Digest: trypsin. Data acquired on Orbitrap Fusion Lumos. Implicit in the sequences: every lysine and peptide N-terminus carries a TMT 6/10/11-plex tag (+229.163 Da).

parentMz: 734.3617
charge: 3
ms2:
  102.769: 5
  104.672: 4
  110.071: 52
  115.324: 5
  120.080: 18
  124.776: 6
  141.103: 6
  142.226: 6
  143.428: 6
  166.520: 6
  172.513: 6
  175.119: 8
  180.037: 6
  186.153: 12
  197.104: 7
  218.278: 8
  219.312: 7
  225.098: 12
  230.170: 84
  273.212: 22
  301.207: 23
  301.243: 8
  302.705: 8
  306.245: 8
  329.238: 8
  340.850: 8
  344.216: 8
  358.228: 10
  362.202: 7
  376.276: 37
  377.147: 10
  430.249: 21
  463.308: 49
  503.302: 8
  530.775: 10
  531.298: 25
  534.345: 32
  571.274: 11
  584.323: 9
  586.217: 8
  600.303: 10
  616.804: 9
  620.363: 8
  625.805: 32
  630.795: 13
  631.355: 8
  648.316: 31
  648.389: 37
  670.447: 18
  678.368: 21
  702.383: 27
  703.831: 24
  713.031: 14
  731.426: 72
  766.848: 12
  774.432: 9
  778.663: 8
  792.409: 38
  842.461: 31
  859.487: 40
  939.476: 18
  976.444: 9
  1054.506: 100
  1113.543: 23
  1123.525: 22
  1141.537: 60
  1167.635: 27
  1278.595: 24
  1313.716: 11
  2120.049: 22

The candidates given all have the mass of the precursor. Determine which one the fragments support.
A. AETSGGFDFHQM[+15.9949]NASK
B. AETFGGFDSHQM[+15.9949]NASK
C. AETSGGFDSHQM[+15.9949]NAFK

Candidate B.

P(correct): 99%
Interpreted peaks: 110.071 immonium H, 120.080 immonium F, 197.104 int(SH-CO), 225.098 int(SH), 230.170 cleaved tag, 273.212 a(1), 301.207 b(1), 376.276 y(1), 377.147 int(GGFD), 430.249 b(2), 463.308 y(2), 503.302 a(3), 530.775 y(7)++, 531.298 b(3), 534.345 y(3), 630.795 b(10)-H2O++, 631.355 y(4)-NH3, 648.389 y(4), 678.368 b(4), 703.831 b(11)++, 713.031 precursor-CH4SO+++, 731.426 y(5)-CH4SO, 792.409 b(6), 859.487 y(6)-CH4SO, 939.476 b(7), 1054.506 b(8), 1113.543 a(9), 1123.525 b(9)-H2O, 1141.537 b(9), 1278.595 b(10)